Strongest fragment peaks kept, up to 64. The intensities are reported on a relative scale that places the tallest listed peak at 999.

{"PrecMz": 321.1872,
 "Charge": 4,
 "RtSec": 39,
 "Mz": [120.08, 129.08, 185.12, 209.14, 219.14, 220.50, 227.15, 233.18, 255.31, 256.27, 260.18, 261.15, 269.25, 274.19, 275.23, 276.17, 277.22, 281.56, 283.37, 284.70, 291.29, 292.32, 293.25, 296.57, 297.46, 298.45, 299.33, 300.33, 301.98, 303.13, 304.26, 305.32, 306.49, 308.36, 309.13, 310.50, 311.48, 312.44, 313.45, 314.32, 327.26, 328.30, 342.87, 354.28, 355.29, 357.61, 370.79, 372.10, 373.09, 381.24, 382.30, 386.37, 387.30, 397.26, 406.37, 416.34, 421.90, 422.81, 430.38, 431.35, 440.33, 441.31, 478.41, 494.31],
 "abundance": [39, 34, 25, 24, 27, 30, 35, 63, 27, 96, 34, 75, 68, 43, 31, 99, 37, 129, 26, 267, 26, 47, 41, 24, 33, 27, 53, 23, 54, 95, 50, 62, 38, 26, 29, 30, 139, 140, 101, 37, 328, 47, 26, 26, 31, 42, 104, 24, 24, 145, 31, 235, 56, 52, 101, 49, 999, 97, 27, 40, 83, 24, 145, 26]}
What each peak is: 421.90 (y7(2+)), 327.26 (b3), 386.37 (y6(2+)), 478.41 (y8(2+)), 256.27 (b2 or b5(2+)), 440.33 (b4), 120.08 (imm. F), 441.31 (b4+i)
Interpretation: RVALADKYFAK
Certainty: high
Bond coverage: 3 of 10 | Observed mass: 1280.720 Da

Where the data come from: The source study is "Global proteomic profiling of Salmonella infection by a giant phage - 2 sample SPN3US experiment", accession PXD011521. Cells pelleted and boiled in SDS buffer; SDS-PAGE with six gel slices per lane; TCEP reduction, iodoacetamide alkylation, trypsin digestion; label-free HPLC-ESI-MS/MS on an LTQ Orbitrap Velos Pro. The protease used was trypsin. Spectra were acquired on LTQ Orbitrap Velos. Fragments were measured at unit resolution, so match them within 0.5 m/z.